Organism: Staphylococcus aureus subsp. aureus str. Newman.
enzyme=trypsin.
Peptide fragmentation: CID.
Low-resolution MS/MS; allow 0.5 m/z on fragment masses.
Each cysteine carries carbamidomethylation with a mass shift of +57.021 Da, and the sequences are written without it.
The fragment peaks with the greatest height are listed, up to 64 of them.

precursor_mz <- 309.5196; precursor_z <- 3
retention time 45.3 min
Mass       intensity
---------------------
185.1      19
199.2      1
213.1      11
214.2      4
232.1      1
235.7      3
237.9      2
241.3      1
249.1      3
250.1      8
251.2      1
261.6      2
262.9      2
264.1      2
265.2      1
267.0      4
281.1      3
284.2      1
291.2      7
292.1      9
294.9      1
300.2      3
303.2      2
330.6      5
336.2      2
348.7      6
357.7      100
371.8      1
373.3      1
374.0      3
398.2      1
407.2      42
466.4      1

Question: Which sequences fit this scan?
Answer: LVFTYRK
Posterior probability: 0.99

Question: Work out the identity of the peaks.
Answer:
  185.1 a(2)
  213.1 b(2)
  303.2 y(2)
  357.7 y(5)++
  407.2 y(6)++